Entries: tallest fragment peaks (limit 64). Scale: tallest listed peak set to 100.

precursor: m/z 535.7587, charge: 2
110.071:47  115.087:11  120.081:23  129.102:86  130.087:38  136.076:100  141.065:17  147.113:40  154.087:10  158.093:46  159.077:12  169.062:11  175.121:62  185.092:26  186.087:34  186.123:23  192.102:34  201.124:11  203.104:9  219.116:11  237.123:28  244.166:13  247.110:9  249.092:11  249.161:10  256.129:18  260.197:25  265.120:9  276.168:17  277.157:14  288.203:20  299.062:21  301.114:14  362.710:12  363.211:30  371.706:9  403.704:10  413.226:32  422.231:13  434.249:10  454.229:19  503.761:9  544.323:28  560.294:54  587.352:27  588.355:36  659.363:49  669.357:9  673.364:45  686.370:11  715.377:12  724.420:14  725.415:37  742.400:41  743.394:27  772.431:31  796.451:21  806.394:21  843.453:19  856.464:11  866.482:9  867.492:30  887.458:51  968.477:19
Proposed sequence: YTM(+15.99)VFHTR
Conf.: high
Chemical formula: C48H71N13O13S
Calculated monoisotopic mass: 1069.5015 Da
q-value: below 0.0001
Species: Homo sapiens
Observed mass: 1069.503 Da
Fragment matches: immonium Y = 136.076, y1 = 175.121, y4 = 560.294, y5 = 659.363, immonium H = 110.071, y1-NH3 = 158.093, y6-CH4SO = 742.400, y3 = 413.226, a2 = 237.123, immonium F = 120.081, y6 = 806.394, y7^2 = 454.229, y7-CH4SO = 843.453, y2 = 276.168, y7-CH4SO^2 = 422.231, y6^2 = 403.704, b2 = 265.120, y6-CH4SO^2 = 371.706, precursor-CH4SO^2 = 503.761, b2-H2O = 247.110

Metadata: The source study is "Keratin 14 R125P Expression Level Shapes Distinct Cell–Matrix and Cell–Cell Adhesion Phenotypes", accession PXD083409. Source organism: Homo sapiens. Conditions of this sample: material: integrin adhesion complexes from keratinocytes; time: 72 h culture; extract: DTBP-crosslinked integrin adhesion complex isolation, in-gel trypsin digestion. Digested with trypsin. Analysis was carried out on Q Exactive HF.